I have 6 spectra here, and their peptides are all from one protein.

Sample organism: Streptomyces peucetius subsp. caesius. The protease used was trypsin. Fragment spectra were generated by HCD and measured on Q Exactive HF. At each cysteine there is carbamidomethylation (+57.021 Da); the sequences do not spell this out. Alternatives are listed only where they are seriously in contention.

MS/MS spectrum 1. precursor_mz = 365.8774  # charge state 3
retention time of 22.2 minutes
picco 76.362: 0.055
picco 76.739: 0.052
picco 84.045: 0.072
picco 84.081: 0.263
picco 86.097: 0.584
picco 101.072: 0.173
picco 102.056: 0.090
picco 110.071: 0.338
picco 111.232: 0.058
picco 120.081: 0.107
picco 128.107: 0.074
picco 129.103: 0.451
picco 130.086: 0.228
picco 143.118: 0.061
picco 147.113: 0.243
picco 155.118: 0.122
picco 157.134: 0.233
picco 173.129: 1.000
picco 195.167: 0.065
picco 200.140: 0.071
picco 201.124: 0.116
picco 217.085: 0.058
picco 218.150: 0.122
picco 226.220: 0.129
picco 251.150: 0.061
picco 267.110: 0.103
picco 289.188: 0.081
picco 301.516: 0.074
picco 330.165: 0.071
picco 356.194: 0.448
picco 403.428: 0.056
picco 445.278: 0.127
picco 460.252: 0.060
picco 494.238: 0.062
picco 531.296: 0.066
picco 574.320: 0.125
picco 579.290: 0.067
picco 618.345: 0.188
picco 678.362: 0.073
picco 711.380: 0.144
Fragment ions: y1 +K = 147.113, y2 +A = 218.150, y5 +AGV = 445.278, y6 +E = 574.320, y7 +H = 711.380, y7 2+ = 356.194, b2 +TV = 201.124, y1-H2O = 129.103, y1-NH3 = 130.086, y2-H2O = 200.140, a2 = 173.129, internal IH = 251.150, internal HE = 267.110, immonium E-H2O = 84.045, immonium K-NH3 = 84.081, immonium L/I = 86.097, immonium E = 102.056, immonium H = 110.071
Best hit: TVAIHEAGVAK - 0.99

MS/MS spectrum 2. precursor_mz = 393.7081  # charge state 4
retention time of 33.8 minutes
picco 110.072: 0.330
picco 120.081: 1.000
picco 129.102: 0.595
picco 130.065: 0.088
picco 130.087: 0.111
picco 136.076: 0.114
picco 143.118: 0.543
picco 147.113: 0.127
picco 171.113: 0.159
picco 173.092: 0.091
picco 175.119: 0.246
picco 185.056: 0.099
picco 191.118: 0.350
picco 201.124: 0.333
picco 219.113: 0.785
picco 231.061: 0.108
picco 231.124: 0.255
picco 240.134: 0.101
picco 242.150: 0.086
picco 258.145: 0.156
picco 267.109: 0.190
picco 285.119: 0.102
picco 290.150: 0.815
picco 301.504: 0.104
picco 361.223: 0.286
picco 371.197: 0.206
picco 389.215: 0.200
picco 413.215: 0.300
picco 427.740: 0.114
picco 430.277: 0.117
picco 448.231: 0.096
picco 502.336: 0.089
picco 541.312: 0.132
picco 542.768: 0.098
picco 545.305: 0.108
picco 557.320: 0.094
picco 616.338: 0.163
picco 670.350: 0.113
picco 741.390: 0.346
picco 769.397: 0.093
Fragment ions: y1 +K = 147.113, y3 +HE = 413.215, y4 +K = 541.312, y5 +E = 670.350, y6 +A = 741.390, y6 2+ = 371.197, y7 2+ +I = 427.740, y9 2+ +DD = 542.768, b2 +FA = 219.113, b3 +A = 290.150, b4 +V = 389.215, y1-H2O = 129.102, y1-NH3 = 130.087, y2-H2O = 258.145, a2 = 191.118, a4 = 361.223, internal AV-CO = 143.118, internal AV = 171.113, internal DD = 231.061, internal AAV = 242.150, internal HE = 267.109, immonium H = 110.072, immonium F = 120.081
Best hit: FAAVVDDIAEKHEK - 0.99

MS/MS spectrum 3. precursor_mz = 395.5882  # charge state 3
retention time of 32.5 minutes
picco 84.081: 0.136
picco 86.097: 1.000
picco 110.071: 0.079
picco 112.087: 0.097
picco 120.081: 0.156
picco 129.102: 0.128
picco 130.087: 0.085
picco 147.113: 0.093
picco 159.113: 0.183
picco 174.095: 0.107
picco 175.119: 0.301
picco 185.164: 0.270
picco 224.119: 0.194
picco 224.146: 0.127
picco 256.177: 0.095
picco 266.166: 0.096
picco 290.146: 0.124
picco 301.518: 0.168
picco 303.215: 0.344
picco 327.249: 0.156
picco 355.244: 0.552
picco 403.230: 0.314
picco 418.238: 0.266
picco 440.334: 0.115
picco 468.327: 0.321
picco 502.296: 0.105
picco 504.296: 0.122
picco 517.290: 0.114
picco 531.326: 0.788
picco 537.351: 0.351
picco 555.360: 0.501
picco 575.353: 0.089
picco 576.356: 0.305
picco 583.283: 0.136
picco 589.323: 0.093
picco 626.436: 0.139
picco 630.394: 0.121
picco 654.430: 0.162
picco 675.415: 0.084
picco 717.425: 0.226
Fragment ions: y1 +K = 147.113, y2 +R = 303.215, y3 +D = 418.238, y4 +L = 531.326, y4 2+ = 266.166, y5 +V = 630.394, y6 +S = 717.425, b2 +RV = 256.177, b3 +V = 355.244, b4 +L = 468.327, b5 +S = 555.360, b6 +V = 654.430, y1-H2O = 129.102, y1-NH3 = 130.087, b2-NH3 2+ = 120.081, b5-H2O = 537.351, a3 = 327.249, a4 = 440.334, a6 = 626.436, immonium K-NH3 = 84.081, immonium L/I = 86.097, immonium R-NH3 = 112.087
Best hit: RVVLSVLDRK - 0.99

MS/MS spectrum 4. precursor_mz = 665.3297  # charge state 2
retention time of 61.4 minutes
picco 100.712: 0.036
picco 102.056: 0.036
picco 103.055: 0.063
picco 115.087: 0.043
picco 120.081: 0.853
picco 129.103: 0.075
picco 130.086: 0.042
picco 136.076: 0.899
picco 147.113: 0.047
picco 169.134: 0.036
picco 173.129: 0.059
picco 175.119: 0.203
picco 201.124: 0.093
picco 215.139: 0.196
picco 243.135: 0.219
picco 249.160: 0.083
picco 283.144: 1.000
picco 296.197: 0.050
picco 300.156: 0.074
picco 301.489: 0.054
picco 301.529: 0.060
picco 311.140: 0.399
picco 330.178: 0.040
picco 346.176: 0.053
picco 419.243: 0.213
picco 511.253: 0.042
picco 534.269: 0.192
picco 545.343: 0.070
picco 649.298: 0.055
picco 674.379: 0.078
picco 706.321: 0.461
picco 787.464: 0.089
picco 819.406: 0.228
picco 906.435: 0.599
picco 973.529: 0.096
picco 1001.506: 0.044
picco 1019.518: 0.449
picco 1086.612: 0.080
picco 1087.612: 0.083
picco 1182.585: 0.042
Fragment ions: y1 +R = 175.119, y3 +LM = 419.243, y4 +D = 534.269, y5 +D = 649.298, y6 +G = 706.321, y7 +L = 819.406, y8 +S = 906.435, y9 +L = 1019.518, y10 +Y = 1182.585, b2 +FY = 311.140, b4 +LS = 511.253, y9-H2O = 1001.506, a2 = 283.144, internal LS-CO = 173.129, internal LS = 201.124, immonium F = 120.081, immonium Y = 136.076
Best hit: FYLSLGDDLMR - 0.99

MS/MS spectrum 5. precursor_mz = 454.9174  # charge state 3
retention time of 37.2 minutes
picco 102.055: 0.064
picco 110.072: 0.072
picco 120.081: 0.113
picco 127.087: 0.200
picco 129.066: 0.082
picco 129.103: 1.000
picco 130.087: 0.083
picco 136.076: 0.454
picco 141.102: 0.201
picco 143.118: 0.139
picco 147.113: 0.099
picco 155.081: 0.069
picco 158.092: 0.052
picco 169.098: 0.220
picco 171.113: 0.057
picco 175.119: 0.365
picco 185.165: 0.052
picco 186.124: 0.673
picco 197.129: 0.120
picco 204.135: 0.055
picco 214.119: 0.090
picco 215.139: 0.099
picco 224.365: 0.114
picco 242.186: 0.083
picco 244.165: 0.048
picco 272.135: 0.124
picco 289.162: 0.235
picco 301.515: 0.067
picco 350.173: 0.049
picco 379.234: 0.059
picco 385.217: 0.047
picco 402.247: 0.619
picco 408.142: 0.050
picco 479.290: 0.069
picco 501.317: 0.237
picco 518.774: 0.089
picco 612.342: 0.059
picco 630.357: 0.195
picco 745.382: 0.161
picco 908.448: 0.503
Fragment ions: y1 +R = 175.119, y2 +N = 289.162, y3 +L = 402.247, y4 +V = 501.317, y5 +E = 630.357, y6 +D = 745.382, y7 +Y = 908.448, y8 2+ +K = 518.774, b2 +NV = 214.119, y1-NH3 = 158.092, y2-NH3 = 272.135, y3-NH3 = 385.217, y5-H2O = 612.342, a2 = 186.124, internal LK = 242.186, internal YDE = 408.142, immonium E = 102.055, immonium Y = 136.076
Best hit: NVLKYDEVLNR - 0.99

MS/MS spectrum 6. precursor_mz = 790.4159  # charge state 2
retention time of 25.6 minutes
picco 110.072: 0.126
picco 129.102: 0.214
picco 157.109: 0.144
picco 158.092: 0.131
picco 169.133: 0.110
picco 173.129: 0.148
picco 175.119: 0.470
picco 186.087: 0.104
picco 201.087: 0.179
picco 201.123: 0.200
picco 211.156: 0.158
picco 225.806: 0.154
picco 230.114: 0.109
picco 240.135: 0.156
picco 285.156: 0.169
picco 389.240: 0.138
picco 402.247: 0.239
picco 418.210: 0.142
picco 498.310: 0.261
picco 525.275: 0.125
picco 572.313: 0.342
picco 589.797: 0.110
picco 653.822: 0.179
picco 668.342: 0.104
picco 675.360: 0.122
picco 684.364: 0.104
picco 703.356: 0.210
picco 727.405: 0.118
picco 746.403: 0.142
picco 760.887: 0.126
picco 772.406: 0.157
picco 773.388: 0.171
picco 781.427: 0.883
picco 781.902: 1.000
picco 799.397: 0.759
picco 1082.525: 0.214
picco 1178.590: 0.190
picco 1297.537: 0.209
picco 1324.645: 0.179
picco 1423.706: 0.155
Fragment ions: y1 +R = 175.119, y3 +QV = 402.247, y5 +HE = 668.342, y6 +L = 781.427, y9 +GED = 1082.525, y11 +LE = 1324.645, y12 +V = 1423.706, b4 = 498.310, b6 +GE = 684.364, b7 +D = 799.397, b9 2+ +LH = 525.275, b10 +E = 1178.590, b10 2+ = 589.797, b11 2+ +Q = 653.822, b12 2+ +V = 703.356, y1-H2O = 157.109, y1-NH3 = 158.092, precursor-NH3 2+ = 781.902, immonium H = 110.072
Best hit: RVLEGEDLHEQVR - 0.99

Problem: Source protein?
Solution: Protein translocase subunit SecA (secA, A0ABY6I8V9).

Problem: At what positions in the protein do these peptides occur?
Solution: TVAIHEAGVAK (270-280), FAAVVDDIAEKHEK (427-440), FYLSLGDDLMR (593-603), NVLKYDEVLNR (651-661), RVLEGEDLHEQVR (672-684), RVVLSVLDRK (774-783).

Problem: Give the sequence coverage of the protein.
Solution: 7% of the sequence (70 out of 938 residues).